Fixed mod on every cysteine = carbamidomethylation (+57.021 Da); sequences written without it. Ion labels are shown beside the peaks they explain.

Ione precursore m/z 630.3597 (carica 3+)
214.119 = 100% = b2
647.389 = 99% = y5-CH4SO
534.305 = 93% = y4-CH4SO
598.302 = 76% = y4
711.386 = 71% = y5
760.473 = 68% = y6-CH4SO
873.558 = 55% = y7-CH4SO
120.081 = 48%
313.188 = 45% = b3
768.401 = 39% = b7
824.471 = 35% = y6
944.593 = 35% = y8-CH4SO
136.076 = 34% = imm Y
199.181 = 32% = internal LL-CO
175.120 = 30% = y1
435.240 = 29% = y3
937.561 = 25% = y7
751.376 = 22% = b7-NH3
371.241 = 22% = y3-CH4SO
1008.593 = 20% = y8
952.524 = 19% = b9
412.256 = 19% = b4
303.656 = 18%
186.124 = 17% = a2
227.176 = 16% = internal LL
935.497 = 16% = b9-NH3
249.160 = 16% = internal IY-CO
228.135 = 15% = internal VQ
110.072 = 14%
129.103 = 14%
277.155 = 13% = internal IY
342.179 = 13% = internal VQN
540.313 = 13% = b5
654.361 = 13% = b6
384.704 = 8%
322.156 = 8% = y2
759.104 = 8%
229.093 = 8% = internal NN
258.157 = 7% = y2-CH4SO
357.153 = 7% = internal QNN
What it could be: {"VNVVQNNLALLIYLM(+15.99)R": "very high"}
Theoretical neutral mass: 1888.0604 Da | Backbone bonds with an ion: 14 of 15 | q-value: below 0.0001 | Measured neutral mass: 1888.057 Da | Order not shown by the fragments: V1-N2

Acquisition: Proteolysis was carried out with trypsin. Precursors were fragmented using HCD.